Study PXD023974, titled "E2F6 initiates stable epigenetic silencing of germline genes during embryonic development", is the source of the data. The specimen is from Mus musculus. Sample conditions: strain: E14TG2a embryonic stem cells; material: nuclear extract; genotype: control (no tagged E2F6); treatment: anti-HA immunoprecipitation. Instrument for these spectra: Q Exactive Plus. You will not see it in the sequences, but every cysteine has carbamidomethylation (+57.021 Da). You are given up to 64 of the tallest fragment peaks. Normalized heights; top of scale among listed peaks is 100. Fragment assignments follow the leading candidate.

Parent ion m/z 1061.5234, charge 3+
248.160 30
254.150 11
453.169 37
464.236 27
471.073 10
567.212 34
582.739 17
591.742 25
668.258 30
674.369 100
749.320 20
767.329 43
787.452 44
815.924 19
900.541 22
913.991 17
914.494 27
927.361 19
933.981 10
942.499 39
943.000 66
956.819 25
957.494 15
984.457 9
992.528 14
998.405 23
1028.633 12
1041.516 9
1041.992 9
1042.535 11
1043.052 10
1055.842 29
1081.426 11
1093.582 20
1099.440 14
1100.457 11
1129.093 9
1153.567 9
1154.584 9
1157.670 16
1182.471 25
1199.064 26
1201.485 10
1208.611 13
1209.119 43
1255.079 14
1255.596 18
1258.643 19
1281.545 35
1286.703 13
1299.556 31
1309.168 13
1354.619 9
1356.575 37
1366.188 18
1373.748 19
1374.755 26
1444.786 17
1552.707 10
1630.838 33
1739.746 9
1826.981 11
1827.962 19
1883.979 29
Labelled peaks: 248.160 y2, 254.150 internal VGP, 453.169 b4, 464.236 y4, 567.212 b5, 591.742 b11-H2O(2+), 668.258 b6, 674.369 y6, 749.320 b7-H2O, 767.329 b7, 787.452 y7, 815.924 y15(2+), 900.541 y8, 913.991 y17(2+), 914.494 y17(2+)+i, 927.361 b8, 933.981 y18-NH3(2+), 942.499 y18(2+), 943.000 y18(2+)+i, 998.405 b9, 1028.633 y9, 1042.535 y20(2+), 1043.052 y20(2+)+i, 1055.842 parent-NH3(3+), 1081.426 b10-H2O, 1099.440 b10, 1100.457 b10+i, 1157.670 y10, 1182.471 b11-H2O, 1208.611 y23(2+), 1255.079 b24(2+), 1255.596 b24(2+)+i, 1281.545 b12-H2O, 1286.703 y11, 1299.556 b12, 1356.575 b13, 1373.748 y12, 1374.755 y12+i, 1444.786 y13, 1552.707 b15, 1630.838 y15, 1826.981 y17, 1827.962 y17+i, 1883.979 y18
Peptide matches:
* DAEHNTVCATTVGPVGEASEEKILPISETK [99%]
PTMs: only the fixed ones
Theoretical neutral mass: 3181.5449 Da
Bonds covered: 20 of 29
Taxon: Mus musculus
Residues whose order the peaks leave open: D1-H4, T11-V12, P14-V15, G16-E17, P25-I26, S27-E28, T29-K30